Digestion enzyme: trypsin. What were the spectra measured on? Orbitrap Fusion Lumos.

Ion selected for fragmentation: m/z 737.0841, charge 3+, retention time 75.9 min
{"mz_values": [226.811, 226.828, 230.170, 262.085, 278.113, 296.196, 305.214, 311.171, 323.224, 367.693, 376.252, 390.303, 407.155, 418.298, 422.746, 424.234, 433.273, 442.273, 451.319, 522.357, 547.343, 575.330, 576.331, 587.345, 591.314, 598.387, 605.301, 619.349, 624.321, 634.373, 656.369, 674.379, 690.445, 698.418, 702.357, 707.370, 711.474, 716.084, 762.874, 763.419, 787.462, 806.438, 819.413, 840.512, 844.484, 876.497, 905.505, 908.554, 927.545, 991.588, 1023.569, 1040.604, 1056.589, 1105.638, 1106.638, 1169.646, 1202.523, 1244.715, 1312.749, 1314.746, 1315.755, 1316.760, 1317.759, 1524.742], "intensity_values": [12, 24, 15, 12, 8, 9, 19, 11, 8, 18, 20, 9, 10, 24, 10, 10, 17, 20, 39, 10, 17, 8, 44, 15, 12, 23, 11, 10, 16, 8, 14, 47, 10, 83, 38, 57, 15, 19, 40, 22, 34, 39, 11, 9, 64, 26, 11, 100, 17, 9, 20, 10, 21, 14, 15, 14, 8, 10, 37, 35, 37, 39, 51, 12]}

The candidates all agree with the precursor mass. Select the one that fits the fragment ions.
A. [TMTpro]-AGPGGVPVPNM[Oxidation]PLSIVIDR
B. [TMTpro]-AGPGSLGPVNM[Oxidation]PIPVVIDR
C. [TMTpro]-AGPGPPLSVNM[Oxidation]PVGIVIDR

[TMTpro]-AGPGSLGPVNM[Oxidation]PIPVVIDR, option B. A count of matched b and y ions gives 3 for A, 9 for B and 4 for C.

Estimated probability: 99%
Fragment assignments:
mz,ion
698.42,y6
908.55,y8
376.25,b1
433.27,b2
587.35,b4
674.38,b5
787.46,b6
844.48,b7
1040.60,b9
991.59,y9-CH4SO
1105.64,y10-CH4SO
656.37,b5-H2O
296.20,PVV internal
311.17,PVN internal
305.21,intact tag
1106.64,y10-CH4SO iso1